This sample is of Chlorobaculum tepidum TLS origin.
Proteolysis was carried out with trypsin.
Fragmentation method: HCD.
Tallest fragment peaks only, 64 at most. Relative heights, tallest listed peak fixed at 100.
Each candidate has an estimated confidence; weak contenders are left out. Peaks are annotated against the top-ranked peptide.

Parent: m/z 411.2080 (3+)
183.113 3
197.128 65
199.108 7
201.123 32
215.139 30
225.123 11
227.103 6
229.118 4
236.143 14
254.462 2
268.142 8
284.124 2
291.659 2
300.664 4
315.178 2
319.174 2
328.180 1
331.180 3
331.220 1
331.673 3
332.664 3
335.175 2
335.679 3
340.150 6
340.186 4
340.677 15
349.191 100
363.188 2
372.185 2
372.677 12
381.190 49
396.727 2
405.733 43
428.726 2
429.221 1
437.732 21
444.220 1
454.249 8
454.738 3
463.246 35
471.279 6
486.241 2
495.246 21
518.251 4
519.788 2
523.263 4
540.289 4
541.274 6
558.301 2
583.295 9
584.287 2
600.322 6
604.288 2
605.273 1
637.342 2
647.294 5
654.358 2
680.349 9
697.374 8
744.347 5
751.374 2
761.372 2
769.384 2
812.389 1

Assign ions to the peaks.
215.14 (a2) | 225.12 (b2-18) | 236.14 (y4-64^2) | 268.14 (y4^2) | 284.12 (int. PEG) | 300.66 (y5-64^2) | 331.22 (y2) | 332.66 (y5^2) | 340.15 (b3-18) | 340.19 (int. LPE) | 349.19 (y6-64^2) | 372.19 (y6-18^2) | 372.68 (y6-17^2) | 381.19 (y6^2) | 405.73 (y7-64^2) | 428.73 (y7-18^2) | 429.22 (y7-17^2) | 437.73 (y7^2) | 463.25 (y8-64^2) | 471.28 (y4-64) | 486.24 (y8-18^2) | 495.25 (y8^2) | 518.25 (y4-17) | 600.32 (y5-64) | 647.29 (y5-17) | 697.37 (y6-64) | 744.35 (y6-17) | 761.37 (y6)

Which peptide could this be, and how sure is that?
  EIDLPEGM[Oxidation]RR (confident)

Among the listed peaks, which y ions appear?
y2, y4, y5, y6, y7 and y8.

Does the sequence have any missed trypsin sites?
Missed after R9; count 1.

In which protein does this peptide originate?
Protein QmcA (CT0796, Q8KE93), residues 161 to 170.

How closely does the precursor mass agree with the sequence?
The theoretical value, m/z 411.2082, yields a relative error of -0.4 ppm.